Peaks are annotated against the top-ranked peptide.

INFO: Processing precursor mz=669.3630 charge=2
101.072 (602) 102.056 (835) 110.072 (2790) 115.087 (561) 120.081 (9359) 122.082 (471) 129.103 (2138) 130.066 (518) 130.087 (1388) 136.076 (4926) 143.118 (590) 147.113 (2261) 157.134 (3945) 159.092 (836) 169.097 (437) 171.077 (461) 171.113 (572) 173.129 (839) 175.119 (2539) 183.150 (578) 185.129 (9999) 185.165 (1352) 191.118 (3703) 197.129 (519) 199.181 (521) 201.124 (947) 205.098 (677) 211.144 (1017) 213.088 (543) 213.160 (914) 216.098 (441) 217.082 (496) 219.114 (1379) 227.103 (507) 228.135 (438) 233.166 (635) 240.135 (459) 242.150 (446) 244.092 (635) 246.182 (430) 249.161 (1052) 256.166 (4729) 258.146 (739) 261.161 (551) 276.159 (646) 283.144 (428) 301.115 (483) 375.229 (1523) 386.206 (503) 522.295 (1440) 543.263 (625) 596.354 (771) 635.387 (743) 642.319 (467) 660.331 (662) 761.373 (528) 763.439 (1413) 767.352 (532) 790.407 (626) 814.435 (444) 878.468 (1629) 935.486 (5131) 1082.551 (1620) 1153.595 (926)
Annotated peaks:
147.11,y1 +K
276.16,y2 +E
375.23,y3 +V
522.30,y4 +F
635.39,y5 +L
763.44,y7 +GA
878.47,y8 +N[+0.9840]
935.49,y9 +G
1082.55,y10 +F
1153.60,y11 +A
185.13,b2 +LA
256.17,b3 +A
129.10,y1-H2O
130.09,y1-NH3
258.15,y2-H2O
157.13,a2
191.12,int(AF-CO)
205.10,int(FG)
219.11,int(AF)
233.17,int(LF-CO)
242.15,int(GAL)
244.09,int(N[+0.9840]GA)
261.16,int(LF)
301.12,int(GN[+0.9840]GA)
102.06,Imm-E
120.08,Imm-F
Interpretation: LAAFGN[+0.9840]GALFVEK
Assignment confidence: 0.99
Modified residues: deamidation on N6 | Calculated monoisotopic mass: 1336.7027 Da | Bond coverage: 10 of 12 | Source protein: Pyruvate carboxylase, mitochondrial (PC, P11498) | Protein's organism: Homo sapiens | Neutral mass: 1336.711 Da

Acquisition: The sample material stems from Homo sapiens. The sample: method: Q Exactive, LC-MS/MS. Frag. method: HCD.